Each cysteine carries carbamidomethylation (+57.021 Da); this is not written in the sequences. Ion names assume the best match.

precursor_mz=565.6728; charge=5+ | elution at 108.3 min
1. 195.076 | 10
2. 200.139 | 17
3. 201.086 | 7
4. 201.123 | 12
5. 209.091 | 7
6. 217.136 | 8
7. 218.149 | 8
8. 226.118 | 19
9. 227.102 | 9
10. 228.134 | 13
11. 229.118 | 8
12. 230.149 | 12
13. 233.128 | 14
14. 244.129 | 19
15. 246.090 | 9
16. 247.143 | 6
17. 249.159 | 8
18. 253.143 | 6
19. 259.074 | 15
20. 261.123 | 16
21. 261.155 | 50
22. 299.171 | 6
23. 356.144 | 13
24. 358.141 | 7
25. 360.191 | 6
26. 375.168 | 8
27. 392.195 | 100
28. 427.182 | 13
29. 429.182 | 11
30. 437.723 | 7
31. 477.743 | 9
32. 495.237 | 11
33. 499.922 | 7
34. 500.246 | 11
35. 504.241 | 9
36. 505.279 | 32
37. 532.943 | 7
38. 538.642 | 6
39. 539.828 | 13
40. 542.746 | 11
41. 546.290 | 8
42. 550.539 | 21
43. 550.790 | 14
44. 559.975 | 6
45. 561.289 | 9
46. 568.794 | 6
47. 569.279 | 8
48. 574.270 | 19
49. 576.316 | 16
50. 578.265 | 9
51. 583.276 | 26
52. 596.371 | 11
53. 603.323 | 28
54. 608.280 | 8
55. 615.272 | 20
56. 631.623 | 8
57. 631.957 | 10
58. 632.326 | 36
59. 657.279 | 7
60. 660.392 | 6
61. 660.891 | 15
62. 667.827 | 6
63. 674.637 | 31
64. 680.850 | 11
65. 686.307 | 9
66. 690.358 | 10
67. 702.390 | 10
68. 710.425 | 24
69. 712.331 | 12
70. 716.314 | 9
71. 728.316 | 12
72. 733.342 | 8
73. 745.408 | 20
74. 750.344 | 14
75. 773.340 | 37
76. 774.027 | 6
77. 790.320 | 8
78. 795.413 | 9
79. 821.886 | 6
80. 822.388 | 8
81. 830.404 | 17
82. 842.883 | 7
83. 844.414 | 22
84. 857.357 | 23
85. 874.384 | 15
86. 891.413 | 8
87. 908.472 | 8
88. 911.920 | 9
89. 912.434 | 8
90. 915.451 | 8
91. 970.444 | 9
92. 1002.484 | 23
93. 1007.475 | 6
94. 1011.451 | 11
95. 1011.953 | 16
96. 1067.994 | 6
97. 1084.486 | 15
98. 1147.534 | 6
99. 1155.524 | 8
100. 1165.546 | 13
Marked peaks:
- y2, 261.16
- y3, 392.20
- y4, 505.28
- y4(2+), 253.14
- y5, 576.32
- y6, 690.36
- y14(2+), 830.40
- b7, 773.34
- b8, 874.38
- b9, 1002.48
- b10, 1165.55
- b10(2+), 583.28
- b14(2+), 842.88
- b16(3+), 631.62
- b17(2+), 1011.45
- b17(3+), 674.64
- b18(2+), 1067.99
- b18(3+), 712.33
- b19(3+), 750.34
- b20(3+), 774.03
- y2-17, 244.13
- y3-17, 375.17
- y8-17, 915.45
- y14-17(2+), 821.89
- b8-17, 857.36
- b8-17(2+), 429.18
- b10-18, 1147.53
- b10-18(2+), 574.27
- int LN-28, 200.14
- int AE, 201.09
- int LD-28, 201.12
- int LN, 228.13
- int LD, 229.12
- int TK, 230.15
- int YP-28, 233.13
- int MN, 246.09
- int YP, 261.12
- int LNA, 299.17
- int PYV, 360.19
- int DDRL, 500.25
- int PYVCH, 657.28
- int PYVCHA, 728.32
- b16(3+)+i, 631.96
- y14-17(2+)+i, 822.39
- b17(2+)+i, 1011.95
Hits:
1) SADDRLDTKYPYVCHAELNAIMNK, almost certain
Mods: only the fixed ones; Explained intensity: 54%; Bonds covered: 12 of 23; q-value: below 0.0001; Precursor neutral mass: 2823.328 Da

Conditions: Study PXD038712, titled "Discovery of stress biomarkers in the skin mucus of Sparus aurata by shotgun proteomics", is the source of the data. Sample from Sparus aurata. The sample: material: skin mucus; treatment: hypoxia. Enzyme: trypsin. Source instrument: Q Exactive.